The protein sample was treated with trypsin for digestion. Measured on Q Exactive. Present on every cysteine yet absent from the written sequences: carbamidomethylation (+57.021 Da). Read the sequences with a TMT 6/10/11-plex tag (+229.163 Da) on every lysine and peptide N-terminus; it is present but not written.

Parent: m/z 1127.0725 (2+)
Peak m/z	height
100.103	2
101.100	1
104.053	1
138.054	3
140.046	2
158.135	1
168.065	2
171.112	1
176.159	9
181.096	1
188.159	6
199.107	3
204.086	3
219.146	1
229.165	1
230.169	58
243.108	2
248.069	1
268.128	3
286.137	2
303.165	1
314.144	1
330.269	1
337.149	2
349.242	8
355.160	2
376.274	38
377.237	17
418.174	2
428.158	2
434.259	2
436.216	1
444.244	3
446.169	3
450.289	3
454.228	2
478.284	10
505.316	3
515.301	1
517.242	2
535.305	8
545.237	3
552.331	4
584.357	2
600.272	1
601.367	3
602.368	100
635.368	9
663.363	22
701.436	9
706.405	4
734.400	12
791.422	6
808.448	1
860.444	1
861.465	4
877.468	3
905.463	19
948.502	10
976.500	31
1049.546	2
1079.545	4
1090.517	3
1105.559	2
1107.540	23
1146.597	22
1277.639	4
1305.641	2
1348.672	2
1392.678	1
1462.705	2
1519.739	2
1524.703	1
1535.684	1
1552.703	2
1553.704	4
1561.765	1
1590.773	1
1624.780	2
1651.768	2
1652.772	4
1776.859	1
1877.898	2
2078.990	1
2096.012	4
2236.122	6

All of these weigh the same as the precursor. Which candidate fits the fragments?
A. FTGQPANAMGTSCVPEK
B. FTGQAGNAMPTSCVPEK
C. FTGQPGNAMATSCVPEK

B - FTGQAGNAMPTSCVPEK. Matched b and y ions: 17 for A, 26 for B and 17 for C.

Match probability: 99%
Peak assignments: 376.274 (y1); 505.316 (y2); 602.368 (y3); 701.436 (y4); 861.465 (y5); 948.502 (y6); 1049.546 (y7); 1146.597 (y8); 1277.639 (y9); 1348.672 (y10); 1462.705 (y11); 1519.739 (y12); 1590.773 (y13); 377.237 (b1); 478.284 (b2); 535.305 (b3); 663.363 (b4); 734.400 (b5); 791.422 (b6); 905.463 (b7); 976.500 (b8); 1107.540 (b9); 1305.641 (b11); 1392.678 (b12); 1552.703 (b13); 1651.768 (b14); 584.357 (y3-H2O); 1090.517 (b9-NH3); 1535.684 (b13-NH3); 349.242 (a1); 450.289 (a2); 635.368 (a4); 706.405 (a5); 877.468 (a7); 1079.545 (a9); 1524.703 (a13); 171.112 (int PT-CO); 181.096 (int PT-H2O); 199.107 (int PT); 243.108 (int AGN); 248.069 (int SC); 268.128 (int PTS-H2O); 286.137 (int PTS); 314.144 (int GQAG); 446.169 (int PTSC); 545.237 (int PTSCV); 104.053 (M immonium); 230.169 (cleaved tag)